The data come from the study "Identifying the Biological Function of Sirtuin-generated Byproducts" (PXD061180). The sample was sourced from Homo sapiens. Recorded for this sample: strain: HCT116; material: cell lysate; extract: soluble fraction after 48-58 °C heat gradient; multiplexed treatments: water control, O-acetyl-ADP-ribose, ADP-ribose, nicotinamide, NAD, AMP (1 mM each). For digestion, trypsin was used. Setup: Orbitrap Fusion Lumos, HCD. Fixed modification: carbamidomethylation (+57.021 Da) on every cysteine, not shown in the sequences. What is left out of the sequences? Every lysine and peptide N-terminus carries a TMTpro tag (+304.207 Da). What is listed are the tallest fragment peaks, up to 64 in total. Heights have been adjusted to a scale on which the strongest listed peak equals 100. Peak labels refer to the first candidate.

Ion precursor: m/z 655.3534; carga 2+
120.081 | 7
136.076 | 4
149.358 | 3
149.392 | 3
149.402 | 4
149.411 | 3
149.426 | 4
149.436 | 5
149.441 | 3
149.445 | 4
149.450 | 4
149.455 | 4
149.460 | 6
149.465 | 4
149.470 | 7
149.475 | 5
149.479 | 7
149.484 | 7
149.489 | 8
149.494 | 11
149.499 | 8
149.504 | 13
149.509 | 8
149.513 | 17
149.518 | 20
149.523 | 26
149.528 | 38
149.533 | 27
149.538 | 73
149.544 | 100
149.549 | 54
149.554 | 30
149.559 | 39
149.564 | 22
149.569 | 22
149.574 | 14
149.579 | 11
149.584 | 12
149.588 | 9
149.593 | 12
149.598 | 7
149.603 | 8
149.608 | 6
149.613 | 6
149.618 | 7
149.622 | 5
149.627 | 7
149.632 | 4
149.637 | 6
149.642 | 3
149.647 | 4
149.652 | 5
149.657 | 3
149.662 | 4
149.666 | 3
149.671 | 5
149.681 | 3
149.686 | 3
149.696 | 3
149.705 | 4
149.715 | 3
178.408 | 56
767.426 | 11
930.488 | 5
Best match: no reliable match